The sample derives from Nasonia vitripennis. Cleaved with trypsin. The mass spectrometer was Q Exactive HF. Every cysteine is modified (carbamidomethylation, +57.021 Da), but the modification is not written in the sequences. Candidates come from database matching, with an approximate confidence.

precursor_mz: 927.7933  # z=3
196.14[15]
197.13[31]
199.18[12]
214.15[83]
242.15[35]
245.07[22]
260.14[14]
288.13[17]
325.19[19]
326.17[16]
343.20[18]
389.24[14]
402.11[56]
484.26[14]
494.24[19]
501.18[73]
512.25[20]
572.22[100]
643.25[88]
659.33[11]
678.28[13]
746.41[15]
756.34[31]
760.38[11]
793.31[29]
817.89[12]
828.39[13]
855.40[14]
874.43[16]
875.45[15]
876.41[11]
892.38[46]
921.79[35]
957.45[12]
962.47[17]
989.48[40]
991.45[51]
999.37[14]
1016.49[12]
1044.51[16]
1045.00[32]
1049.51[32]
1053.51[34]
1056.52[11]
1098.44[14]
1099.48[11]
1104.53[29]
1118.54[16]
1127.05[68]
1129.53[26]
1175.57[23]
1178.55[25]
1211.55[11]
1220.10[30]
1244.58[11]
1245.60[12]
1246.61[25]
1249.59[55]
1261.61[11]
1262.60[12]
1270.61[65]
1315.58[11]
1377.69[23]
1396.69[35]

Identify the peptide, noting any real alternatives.
QITWFQTELDAAKAESSETNAALEK (confidence 99%)

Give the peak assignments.
214.15,a2
242.15,b2
260.14,int(TW-CO)
288.13,int(TW)
325.19,b3-H2O
326.17,b3-NH3
343.20,b3
389.24,y3
512.25,b4-NH3
659.33,b5-NH3
746.41,y7
760.38,y15²⁺
817.89,y16²⁺
874.43,y17²⁺
875.45,y8
921.79,prec-H2O³⁺
962.47,y9
989.48,y19²⁺
1016.49,b8-H2O
1044.51,y20-H2O²⁺
1045.00,y20-NH3²⁺
1049.51,y10
1053.51,y20²⁺
1118.54,y21-NH3²⁺
1127.05,y21²⁺
1178.55,y11
1220.10,y22²⁺
1244.58,b10-H2O
1245.60,b10-NH3
1249.59,y12
1261.61,y23-H2O²⁺
1262.60,b10
1270.61,y23²⁺
1377.69,y13

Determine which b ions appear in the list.
b2, b3 and b10.